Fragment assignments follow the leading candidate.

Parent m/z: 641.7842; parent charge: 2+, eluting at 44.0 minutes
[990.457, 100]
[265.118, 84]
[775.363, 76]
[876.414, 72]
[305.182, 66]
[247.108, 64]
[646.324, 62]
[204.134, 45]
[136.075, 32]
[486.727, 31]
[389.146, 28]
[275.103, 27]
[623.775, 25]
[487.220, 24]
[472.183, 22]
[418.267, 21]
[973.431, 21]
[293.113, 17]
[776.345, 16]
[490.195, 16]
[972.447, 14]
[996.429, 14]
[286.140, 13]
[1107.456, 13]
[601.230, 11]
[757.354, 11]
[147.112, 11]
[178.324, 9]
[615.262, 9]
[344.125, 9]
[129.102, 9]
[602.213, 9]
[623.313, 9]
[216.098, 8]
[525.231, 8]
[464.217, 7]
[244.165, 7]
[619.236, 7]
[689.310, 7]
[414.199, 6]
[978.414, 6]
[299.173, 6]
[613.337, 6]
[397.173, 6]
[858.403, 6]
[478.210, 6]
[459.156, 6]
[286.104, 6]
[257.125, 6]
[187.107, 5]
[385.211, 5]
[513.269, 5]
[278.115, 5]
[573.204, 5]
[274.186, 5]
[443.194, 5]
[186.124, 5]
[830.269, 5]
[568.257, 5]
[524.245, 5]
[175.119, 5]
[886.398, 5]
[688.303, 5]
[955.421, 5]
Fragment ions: 990.457 [y8], 265.118 [a2], 775.363 [y6], 876.414 [y7], 305.182 [y3], 646.324 [y5], 204.134 [y2], 136.075 [imm Y], 486.727 [y8-H2O²⁺], 389.146 [b3-H2O], 275.103 [b2-H2O], 487.220 [y8-NH3²⁺], 418.267 [y4], 973.431 [y8-NH3], 293.113 [b2], 490.195 [b4-H2O], 972.447 [y8-H2O], 757.354 [y6-H2O], 147.112 [y1], 129.102 [y1-H2O], 216.098 [internal NT], 619.236 [b5-H2O], 858.403 [y7-H2O], 459.156 [internal TEC(+125.05)], 187.107 [y2-NH3], 278.115 [internal YN], 443.194 [internal C(+125.05)IT], 186.124 [y2-H2O], 568.257 [y9-H2O²⁺]
Best candidate: EYNTEC(+125.05)ITGK
Confidence: 99%
Other contenders: nothing close
Chemical formula: C54H83N13O21S; Precursor mass error: -0.7 ppm; Share of listed intensity explained: 70%; Bonds covered: 8 of 9; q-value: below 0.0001; Precursor neutral mass: 1281.554 Da; Residues the ladder does not order: E1-Y2

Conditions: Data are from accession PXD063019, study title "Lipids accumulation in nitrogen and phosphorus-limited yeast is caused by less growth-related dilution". Species listed for the study: Yarrowia lipolytica and Rhodotorula toruloides. The sample: strain: IFO0880; material: cells; method: label-free data-dependent acquisition, Orbitrap Fusion Lumos. Digestion enzyme: trypsin. MS/MS fragmentation: HCD.